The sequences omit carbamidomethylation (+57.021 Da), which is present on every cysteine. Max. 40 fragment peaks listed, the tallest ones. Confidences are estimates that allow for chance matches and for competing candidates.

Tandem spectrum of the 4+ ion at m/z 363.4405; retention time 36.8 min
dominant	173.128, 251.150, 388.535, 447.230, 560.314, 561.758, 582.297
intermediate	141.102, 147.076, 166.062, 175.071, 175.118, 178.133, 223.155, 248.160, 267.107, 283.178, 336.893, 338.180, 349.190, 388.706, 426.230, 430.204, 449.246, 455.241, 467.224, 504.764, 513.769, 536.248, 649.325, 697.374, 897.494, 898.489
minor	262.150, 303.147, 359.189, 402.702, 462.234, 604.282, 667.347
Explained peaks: y1 at 175.118 | y2 at 262.150 | y4 at 447.230 | y5 at 560.314 | y6 at 697.374 | y6^2 at 349.190 | y8 at 897.494 | y8^2 at 449.246 | y9^2 at 513.769 | y10^2 at 582.297 | y10^3 at 388.535 | y11^3 at 426.230 | y12^3 at 455.241 | b2 at 175.071 | y4-NH3 at 430.204 | y9-H2O^2 at 504.764 | b5-H2O at 536.248 | a2 at 147.076 | LH-CO internal at 223.155 | LH internal at 251.150 | HE internal at 267.107 | SLH internal at 338.180 | SLHE internal at 467.224
Leading candidate: SSLHESLHIGQSR
How sure: 99%
Modified residues: none
Elemental formula: C60H99N21O21
Calculated mass: 1449.7324 Da
Explained intensity: 77%
From protein: TATA element modulatory factor (TMF1, P82094)
Taxon: Homo sapiens

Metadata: Taxonomy: Homo sapiens. Protein digestion was performed with trypsin. Spectra were acquired by HCD fragmentation.